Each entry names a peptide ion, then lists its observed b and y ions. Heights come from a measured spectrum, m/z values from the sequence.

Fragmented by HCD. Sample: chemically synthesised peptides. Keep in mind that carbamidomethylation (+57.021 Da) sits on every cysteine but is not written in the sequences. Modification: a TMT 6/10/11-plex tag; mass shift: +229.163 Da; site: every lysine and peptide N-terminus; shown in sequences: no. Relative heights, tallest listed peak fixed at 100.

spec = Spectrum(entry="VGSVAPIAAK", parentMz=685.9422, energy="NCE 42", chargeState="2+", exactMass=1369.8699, masses=[329.239,364.747,376.276,386.260,447.313,473.292,518.350,572.361,631.434,643.398,728.487,740.450,799.524,853.534,898.592,924.572,985.624,995.609,1042.646], heights=[43,1,65,27,49,100,57,83,7,79,74,8,27,13,4,11,2,4,9], assignment=["b1","y5^2","y1","b2","y2","b3","y3","b4","y4","b5","y5","b6","y6","b7","y7","b8","y8","b9","y9"])

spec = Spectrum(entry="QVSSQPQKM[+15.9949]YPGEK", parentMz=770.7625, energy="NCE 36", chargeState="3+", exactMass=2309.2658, masses=[330.200,358.229,376.276,457.297,544.329,562.340,631.361,659.393,663.878,671.398,727.908,759.420,776.434,822.456,826.448,856.473,883.979,927.495,968.006,969.491,977.029,984.531,1341.789,1935.005], heights=[1,53,29,28,17,12,21,100,4,46,3,54,14,28,10,1,4,8,6,6,8,13,1,3], assignment=["y4^2","b1","y1","b2","b3","y3","b4","y4","y7^2","b8^2","y8^2","b5","y9^2","y5","b10^2","b6","y11^2","y12^2","b13^2","y6","y13^2","b7","b8","b13"])

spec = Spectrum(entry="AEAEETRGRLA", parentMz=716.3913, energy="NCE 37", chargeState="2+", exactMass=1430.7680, masses=[203.139,301.207,416.262,430.250,501.287,501.770,508.764,615.325,630.330,671.867,673.410,759.372,802.453,860.420,1002.533,1016.521,1131.575], heights=[7,36,43,67,19,29,9,100,52,30,43,65,24,10,25,13,11], assignment=["y2","b1","y4","b2","b3","y9^2","b7^2","b9^2","b4","b10^2","y6","b5","y7","b6","y9","b7","y10"])

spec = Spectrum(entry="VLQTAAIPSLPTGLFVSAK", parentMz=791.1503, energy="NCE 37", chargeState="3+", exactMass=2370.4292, masses=[329.239,376.276,442.323,447.313,534.345,570.381,574.847,631.390,633.413,671.429,723.432,742.466,780.482,813.503,815.492,893.566,926.587,950.587,1051.635,1110.672,1148.688,1223.756,1348.804,1445.857], heights=[5,33,6,24,59,7,9,2,39,12,2,24,33,100,4,6,87,9,6,8,39,9,1,8], assignment=["b1","y1","b2","y2","y3","b3","y9^2","y10^2","y4","b4","y12^2","b5","y5","b6","y14^2","y6","b7","y7","y8","b9","y9","b10","y11","y12"])

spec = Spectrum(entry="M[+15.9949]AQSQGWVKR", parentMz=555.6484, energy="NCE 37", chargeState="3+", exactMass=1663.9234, masses=[175.119,266.692,316.226,377.206,409.266,437.777,448.243,501.806,532.377,545.322,576.301,609.351,631.445,644.870,663.333,745.913,791.392,817.525,848.413,874.546,1002.605,1089.637], heights=[46,2,2,5,5,8,6,11,5,13,8,22,5,100,3,6,3,3,8,8,3,6], assignment=["y1","y2^2","y3^2","b1","y4^2","y5^2","b2","y6^2","y2","y7^2","b3","y8^2","y3","y9^2","b4","b9^2","b5","y4","b6","y5","y6","y7"])

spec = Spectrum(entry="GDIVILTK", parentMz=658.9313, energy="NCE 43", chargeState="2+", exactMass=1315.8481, masses=[287.192,376.276,402.219,477.323,515.303,590.407,614.371,703.492,727.455,802.560,840.539,915.644,941.587], heights=[6,27,100,26,48,23,61,14,30,7,9,3,2], assignment=["b1","y1","b2","y2","b3","y3","b4","y4","b5","y5","b6","y6","b7"])

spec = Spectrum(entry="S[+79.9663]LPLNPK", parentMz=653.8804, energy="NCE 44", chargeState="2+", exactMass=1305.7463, masses=[376.276,397.169,473.328,510.253,587.371,700.456,797.508,910.592], heights=[22,18,100,1,16,5,19,2], assignment=["y1","b1","y2","b2","y3","y4","y5","y6"])

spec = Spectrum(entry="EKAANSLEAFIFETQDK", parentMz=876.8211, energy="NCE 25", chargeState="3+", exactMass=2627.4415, masses=[359.213,360.708,376.276,394.258,429.776,486.798,491.303,498.764,530.314,555.306,586.856,619.361,628.840,651.377,686.895,720.409,760.430,816.972,849.452,890.506,955.027,996.520,1005.551,1069.580,1109.604,1127.094,1172.704,1256.672,1327.710,1372.784,1519.852], heights=[2,2,21,1,2,3,22,5,6,4,17,19,3,35,70,36,100,87,27,29,28,45,8,6,12,5,2,5,3,2,1], assignment=["b1","y4^2","y1","b3^2","b4^2","b5^2","y2","y6^2","b6^2","y7^2","b7^2","y3","y8^2","b8^2","b9^2","y4","b10^2","b11^2","y5","b12^2","b13^2","y6","b14^2","b15^2","y7","b16^2","b7","y8","y9","b9","b10"])

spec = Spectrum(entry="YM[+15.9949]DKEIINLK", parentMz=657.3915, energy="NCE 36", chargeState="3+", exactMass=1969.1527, masses=[376.276,393.234,489.360,506.781,571.302,603.403,627.844,655.296,658.439,684.386,715.953,716.487,741.407,789.470,797.949,829.571,958.613,1141.596], heights=[41,20,23,4,27,59,21,19,100,11,16,49,17,7,9,24,11,1], assignment=["y1","b1","y2","b4^2","b5^2","y3","b6^2","b3","y7^2","b7^2","y8^2","y4","b8^2","y9^2","b9^2","y5","y6","b5"])